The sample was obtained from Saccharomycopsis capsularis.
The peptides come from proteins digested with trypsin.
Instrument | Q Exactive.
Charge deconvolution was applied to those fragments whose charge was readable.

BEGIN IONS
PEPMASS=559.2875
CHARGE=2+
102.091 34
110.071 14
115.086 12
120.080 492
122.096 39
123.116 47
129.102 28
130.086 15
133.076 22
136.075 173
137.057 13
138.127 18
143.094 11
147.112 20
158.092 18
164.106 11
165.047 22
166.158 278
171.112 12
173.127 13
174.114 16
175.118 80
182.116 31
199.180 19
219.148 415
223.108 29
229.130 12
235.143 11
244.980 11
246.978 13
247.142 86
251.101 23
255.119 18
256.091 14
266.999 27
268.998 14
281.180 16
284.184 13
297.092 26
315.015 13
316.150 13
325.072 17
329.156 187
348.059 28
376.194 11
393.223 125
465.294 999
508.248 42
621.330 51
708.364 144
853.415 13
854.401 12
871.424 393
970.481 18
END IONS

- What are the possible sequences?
  FVYSLDFAR, very high, 99%

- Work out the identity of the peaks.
  120.08 [imm(F)]; 136.08 [imm(Y)]; 158.09 [y1-NH3]; 175.12 [y1]; 219.15 [a2]; 223.11 [YS-CO internal]; 229.13 [b2-H2O]; 247.14 [b2]; 251.10 [YS internal]; 316.15 [SLD internal]; 376.19 [y3-NH3]; 393.22 [y3]; 508.25 [y4]; 621.33 [y5]; 708.36 [y6]; 853.42 [y7-H2O]; 854.40 [b7-H2O]; 871.42 [y7]; 970.48 [y8]

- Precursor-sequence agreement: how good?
  The expected m/z is 559.2875, making the error 0.0 ppm.

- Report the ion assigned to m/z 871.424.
  The ion observed at m/z 871.424 is y7. It represents the last 7 residues (YSLDFAR), charge 1+.